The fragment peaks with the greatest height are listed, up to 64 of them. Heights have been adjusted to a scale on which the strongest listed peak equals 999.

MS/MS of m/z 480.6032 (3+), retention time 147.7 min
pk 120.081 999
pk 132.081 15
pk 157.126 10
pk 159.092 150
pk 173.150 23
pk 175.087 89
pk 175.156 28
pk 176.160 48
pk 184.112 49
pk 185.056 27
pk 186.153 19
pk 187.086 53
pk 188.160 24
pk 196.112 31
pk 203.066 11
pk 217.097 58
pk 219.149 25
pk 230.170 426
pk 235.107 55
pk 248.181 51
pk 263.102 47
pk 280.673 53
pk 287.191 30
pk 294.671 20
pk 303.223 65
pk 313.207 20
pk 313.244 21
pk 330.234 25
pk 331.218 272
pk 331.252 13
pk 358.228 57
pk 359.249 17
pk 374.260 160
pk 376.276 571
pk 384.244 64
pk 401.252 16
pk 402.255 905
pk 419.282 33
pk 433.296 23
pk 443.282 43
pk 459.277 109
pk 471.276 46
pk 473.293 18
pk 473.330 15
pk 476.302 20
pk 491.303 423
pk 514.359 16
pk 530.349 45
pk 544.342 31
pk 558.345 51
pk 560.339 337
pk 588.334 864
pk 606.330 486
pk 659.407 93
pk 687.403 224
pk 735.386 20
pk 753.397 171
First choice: [TMT6plex]-TAWVFDDK[TMT6plex], 99%
Explained intensity: 84%
Species: Homo sapiens
Order taken from the database: none
Matched peaks:
pk 120.081 999 [imm F]
pk 132.081 15 [?]
pk 157.126 10 [?]
pk 159.092 150 [imm W]
pk 173.150 23 [?]
pk 175.087 89 [?]
pk 175.156 28 [?]
pk 176.160 48 [?]
pk 184.112 49 [?]
pk 185.056 27 [?]
pk 186.153 19 [?]
pk 187.086 53 [?]
pk 188.160 24 [?]
pk 196.112 31 [?]
pk 203.066 11 [?]
pk 217.097 58 [?]
pk 219.149 25 [?]
pk 230.170 426 [tag ion]
pk 235.107 55 [internal-FD-CO]
pk 248.181 51 [?]
pk 263.102 47 [internal-FD]
pk 280.673 53 [?]
pk 287.191 30 [?]
pk 294.671 20 [?]
pk 303.223 65 [a1]
pk 313.207 20 [?]
pk 313.244 21 [?]
pk 330.234 25 [?]
pk 331.218 272 [b1]
pk 331.252 13 [?]
pk 358.228 57 [?]
pk 359.249 17 [y1-NH3]
pk 374.260 160 [a2]
pk 376.276 571 [y1]
pk 384.244 64 [b2-H2O]
pk 401.252 16 [?]
pk 402.255 905 [b2]
pk 419.282 33 [?]
pk 433.296 23 [?]
pk 443.282 43 [?]
pk 459.277 109 [?]
pk 471.276 46 [?]
pk 473.293 18 [y2-H2O]
pk 473.330 15 [?]
pk 476.302 20 [?]
pk 491.303 423 [y2]
pk 514.359 16 [?]
pk 530.349 45 [?]
pk 544.342 31 [?]
pk 558.345 51 [?]
pk 560.339 337 [a3]
pk 588.334 864 [b3]
pk 606.330 486 [y3]
pk 659.407 93 [a4]
pk 687.403 224 [b4]
pk 735.386 20 [y4-H2O]
pk 753.397 171 [y4]

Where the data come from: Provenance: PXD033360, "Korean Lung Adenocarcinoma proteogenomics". The sample was prepared from Homo sapiens. Sample conditions: material: lung tissue; clinical group: never-smoker lung adenocarcinoma without EGFR or ALK alteration; extract: tryptic peptides, high-pH reversed-phase fraction, global proteome; fraction: 6. Proteolysis was carried out with trypsin. Setup: Q Exactive, HCD.